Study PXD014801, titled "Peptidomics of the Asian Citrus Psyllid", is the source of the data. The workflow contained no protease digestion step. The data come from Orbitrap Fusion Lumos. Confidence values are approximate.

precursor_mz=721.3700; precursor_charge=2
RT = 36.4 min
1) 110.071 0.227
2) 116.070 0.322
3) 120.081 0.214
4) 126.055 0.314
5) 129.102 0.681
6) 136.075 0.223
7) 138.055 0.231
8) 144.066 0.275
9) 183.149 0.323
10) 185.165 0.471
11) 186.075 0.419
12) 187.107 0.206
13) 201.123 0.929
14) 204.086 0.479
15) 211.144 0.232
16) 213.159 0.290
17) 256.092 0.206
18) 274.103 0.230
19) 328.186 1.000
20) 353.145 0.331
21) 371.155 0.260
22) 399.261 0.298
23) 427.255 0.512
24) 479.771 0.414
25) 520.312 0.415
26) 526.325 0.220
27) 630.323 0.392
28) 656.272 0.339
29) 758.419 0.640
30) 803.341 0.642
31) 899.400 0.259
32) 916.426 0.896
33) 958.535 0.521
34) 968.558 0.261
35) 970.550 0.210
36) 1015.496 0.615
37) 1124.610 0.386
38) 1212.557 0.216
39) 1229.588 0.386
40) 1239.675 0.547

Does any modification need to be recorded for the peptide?
No, none.

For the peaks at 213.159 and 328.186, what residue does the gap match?
The spacing comes out at 115.027. That corresponds to aspartate (D), residue mass 115.027.

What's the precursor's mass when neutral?
1440.725 Da, found by subtracting 1.00728 from the m/z and multiplying the difference by 2.

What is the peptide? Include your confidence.
* VLDVVIFHRDDN, fairly high

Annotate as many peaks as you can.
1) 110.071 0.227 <imm H>
2) 116.070 0.322 <?>
3) 120.081 0.214 <imm F>
4) 126.055 0.314 <?>
5) 129.102 0.681 <?>
6) 136.075 0.223 <?>
7) 138.055 0.231 <?>
8) 144.066 0.275 <?>
9) 183.149 0.323 <?>
10) 185.165 0.471 <a2>
11) 186.075 0.419 <?>
12) 187.107 0.206 <?>
13) 201.123 0.929 <?>
14) 204.086 0.479 <?>
15) 211.144 0.232 <?>
16) 213.159 0.290 <b2>
17) 256.092 0.206 <?>
18) 274.103 0.230 <?>
19) 328.186 1.000 <b3>
20) 353.145 0.331 <?>
21) 371.155 0.260 <?>
22) 399.261 0.298 <a4>
23) 427.255 0.512 <b4>
24) 479.771 0.414 <?>
25) 520.312 0.415 <?>
26) 526.325 0.220 <b5>
27) 630.323 0.392 <?>
28) 656.272 0.339 <y5>
29) 758.419 0.640 <?>
30) 803.341 0.642 <y6>
31) 899.400 0.259 <y7-NH3>
32) 916.426 0.896 <y7>
33) 958.535 0.521 <?>
34) 968.558 0.261 <?>
35) 970.550 0.210 <?>
36) 1015.496 0.615 <y8>
37) 1124.610 0.386 <?>
38) 1212.557 0.216 <y10-NH3>
39) 1229.588 0.386 <y10>
40) 1239.675 0.547 <?>

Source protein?
Allergen Cr-PI (LOC103514781, A0A1S4EI64), residues 1002 to 1013.